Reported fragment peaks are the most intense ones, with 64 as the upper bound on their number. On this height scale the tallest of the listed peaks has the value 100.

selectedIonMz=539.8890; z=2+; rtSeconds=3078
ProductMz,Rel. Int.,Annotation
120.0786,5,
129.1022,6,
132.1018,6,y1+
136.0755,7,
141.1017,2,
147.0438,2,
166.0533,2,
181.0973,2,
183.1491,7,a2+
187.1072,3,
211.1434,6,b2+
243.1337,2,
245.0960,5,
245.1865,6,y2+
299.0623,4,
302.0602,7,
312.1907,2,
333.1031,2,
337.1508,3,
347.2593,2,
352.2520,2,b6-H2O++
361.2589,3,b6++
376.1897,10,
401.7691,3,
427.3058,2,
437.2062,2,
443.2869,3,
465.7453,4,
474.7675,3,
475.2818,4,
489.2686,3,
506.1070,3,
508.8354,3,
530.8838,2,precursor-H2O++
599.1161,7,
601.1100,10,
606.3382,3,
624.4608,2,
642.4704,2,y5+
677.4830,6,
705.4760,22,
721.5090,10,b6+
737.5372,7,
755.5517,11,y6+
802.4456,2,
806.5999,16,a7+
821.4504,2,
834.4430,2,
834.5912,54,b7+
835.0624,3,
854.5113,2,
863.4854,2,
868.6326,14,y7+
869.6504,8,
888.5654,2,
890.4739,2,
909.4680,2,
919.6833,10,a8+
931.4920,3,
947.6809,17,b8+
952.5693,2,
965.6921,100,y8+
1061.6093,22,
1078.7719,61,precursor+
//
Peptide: LPLLRKILL (99%)
Elemental formula: C53H99N13O10
Monoisotopic mass: 1077.7638 Da
Precursor mass error: -0.3 ppm
Intensity explained: 61%
Bonds covered: 7 of 8
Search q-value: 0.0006
Protein: Inositol hexakisphosphate and diphosphoinositol-pentakisphosphate kinase 1 (PPIP5K1, Q6PFW1)
Position in protein: 792-800
Neutral mass: 1077.763 Da
Residues the ladder does not order: R5-K6

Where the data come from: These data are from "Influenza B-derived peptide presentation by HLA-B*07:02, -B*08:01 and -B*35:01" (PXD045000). The sample was prepared from Homo sapiens. Protease digestion: not performed. The instrument used was Q Exactive.